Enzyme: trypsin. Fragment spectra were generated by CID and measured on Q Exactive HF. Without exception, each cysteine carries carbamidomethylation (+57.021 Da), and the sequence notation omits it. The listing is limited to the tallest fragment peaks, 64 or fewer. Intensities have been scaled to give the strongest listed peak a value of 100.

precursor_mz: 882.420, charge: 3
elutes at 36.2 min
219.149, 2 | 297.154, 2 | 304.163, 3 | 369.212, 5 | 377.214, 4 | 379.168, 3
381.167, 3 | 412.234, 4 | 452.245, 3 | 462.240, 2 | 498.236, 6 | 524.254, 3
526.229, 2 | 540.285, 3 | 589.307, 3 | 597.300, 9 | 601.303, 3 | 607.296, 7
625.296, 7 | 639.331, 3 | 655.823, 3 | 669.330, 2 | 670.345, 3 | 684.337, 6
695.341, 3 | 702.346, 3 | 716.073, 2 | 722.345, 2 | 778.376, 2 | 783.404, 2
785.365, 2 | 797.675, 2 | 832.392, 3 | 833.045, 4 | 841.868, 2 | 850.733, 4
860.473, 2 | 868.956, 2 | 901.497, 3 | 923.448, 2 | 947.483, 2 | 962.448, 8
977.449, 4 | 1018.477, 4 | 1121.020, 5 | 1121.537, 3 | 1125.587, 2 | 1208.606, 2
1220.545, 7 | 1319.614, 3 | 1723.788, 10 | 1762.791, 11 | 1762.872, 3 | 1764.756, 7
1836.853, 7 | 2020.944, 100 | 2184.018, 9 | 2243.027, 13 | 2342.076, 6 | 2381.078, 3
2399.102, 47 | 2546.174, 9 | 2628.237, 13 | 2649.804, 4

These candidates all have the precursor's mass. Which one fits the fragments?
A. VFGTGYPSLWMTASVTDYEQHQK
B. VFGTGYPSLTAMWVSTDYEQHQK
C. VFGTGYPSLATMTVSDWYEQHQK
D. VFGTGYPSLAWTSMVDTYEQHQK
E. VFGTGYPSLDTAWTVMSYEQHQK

Choice C, VFGTGYPSLATMTVSDWYEQHQK. Totals of matched b and y ions: 17 for A, 17 for B, 20 for C, 17 for D and 17 for E.

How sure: very strong
Interpreted peaks: 219.149 (a2); 304.163 (b3); 369.212 (int(PSLA)); 412.234 (y3); 462.240 (b5); 540.285 (y4); 597.300 (a6); 601.303 (int(PSLATM)); 607.296 (b6-H2O); 625.296 (b6); 669.330 (y5); 722.345 (b7); 832.392 (y6); 962.448 (y16++); 1018.477 (y7); 1121.020 (y19++); 1220.545 (y9); 1319.614 (y10); 1723.788 (y14); 1836.853 (y15); 2020.944 (y17); 2184.018 (y18); 2342.076 (y20); 2381.078 (y21-H2O); 2399.102 (y21); 2546.174 (y22)